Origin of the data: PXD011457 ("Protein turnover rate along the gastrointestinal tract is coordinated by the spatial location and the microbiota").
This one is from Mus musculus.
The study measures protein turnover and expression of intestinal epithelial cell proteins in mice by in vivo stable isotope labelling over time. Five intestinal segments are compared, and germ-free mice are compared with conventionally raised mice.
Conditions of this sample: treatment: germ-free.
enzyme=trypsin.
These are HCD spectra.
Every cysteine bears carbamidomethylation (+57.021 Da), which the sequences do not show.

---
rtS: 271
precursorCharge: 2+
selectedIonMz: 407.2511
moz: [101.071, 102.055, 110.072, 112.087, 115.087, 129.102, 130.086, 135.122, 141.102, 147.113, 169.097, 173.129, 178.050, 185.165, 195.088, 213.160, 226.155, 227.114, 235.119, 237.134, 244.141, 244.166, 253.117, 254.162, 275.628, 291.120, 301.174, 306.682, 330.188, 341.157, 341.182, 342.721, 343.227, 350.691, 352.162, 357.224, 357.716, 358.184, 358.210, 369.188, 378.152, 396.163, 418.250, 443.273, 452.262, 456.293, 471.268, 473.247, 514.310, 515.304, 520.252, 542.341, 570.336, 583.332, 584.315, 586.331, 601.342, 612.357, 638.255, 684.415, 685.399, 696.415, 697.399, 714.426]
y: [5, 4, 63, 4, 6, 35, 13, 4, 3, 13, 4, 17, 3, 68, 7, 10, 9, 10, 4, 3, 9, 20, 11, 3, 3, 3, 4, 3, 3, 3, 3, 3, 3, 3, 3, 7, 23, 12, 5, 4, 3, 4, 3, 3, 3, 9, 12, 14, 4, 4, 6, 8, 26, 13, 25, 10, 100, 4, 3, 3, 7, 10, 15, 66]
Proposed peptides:
#1 VLSRNPK, firm, 99%
Mods: none
Bond coverage: 6 of 6
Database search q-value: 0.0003
Residues whose order the peaks leave open: none
Marked peaks: 112.087 -> imm(R-NH3), 129.102 -> y1-H2O, 130.086 -> y1-NH3, 147.113 -> y1, 185.165 -> a2, 213.160 -> b2, 226.155 -> y2-H2O, 244.141 -> internal SR, 244.166 -> y2, 301.174 -> y5^2, 341.182 -> y3-NH3, 357.224 -> internal LSR, 357.716 -> y6^2, 358.184 -> internal SRN, 358.210 -> y3, 456.293 -> b4, 471.268 -> internal LSRN, 514.310 -> y4, 542.341 -> a5, 570.336 -> b5, 583.332 -> y5-H2O, 584.315 -> y5-NH3, 601.342 -> y5, 696.415 -> y6-H2O, 697.399 -> y6-NH3, 714.426 -> y6